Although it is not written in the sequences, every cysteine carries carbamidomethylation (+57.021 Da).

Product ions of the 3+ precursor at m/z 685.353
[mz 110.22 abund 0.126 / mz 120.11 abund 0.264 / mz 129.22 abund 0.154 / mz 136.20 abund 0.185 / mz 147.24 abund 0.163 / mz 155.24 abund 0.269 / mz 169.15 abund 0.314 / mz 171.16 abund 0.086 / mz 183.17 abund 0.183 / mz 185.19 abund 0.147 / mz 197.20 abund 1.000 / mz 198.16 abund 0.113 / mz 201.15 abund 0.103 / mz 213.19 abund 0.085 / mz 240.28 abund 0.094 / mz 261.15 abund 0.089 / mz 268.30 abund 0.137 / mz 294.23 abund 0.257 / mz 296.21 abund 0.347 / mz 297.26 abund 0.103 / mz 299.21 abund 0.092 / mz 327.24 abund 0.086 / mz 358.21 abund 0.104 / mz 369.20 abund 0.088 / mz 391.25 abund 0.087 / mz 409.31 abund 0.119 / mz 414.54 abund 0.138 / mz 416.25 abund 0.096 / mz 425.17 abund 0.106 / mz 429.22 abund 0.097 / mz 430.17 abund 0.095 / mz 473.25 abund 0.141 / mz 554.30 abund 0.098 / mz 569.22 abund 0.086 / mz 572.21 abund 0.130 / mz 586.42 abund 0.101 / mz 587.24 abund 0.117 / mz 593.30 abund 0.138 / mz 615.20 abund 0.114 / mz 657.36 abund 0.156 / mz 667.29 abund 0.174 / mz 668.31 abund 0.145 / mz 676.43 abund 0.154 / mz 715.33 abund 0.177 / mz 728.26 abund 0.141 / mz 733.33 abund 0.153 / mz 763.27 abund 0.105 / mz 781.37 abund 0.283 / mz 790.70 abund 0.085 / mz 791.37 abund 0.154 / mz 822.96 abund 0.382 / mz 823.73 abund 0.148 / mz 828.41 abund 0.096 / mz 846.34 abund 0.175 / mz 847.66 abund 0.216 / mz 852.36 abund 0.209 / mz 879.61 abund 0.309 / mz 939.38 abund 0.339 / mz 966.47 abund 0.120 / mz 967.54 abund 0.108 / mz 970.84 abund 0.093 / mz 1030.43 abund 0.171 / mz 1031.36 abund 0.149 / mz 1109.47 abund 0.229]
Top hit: QAVSPYSIVGLSATW[+31.9898]DVTK
Est. probability: 0.35
Competing matches: n/a
Measured neutral mass: 2053.037 Da
Peaks accounted for:
299.21,b(3)
358.21,a(4)
391.25,y(6) 2+
473.25,b(9) 2+
715.33,b(7)-H2O
733.33,b(7)
763.27,y(6)-H2O
781.37,y(6)
828.41,b(8)-H2O
846.34,b(8)
852.36,y(7)
939.38,y(8)
1109.47,y(10)

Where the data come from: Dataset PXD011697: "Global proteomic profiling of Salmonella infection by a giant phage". Derived from Salmonella phage SPN3US. Conditions of this sample: material: cells; medium: M9CA medium with glucose. Peptides were generated by digestion with trypsin. Spectrometer: Orbitrap Fusion Lumos. Fragments were measured at unit resolution, so match them within 0.5 m/z.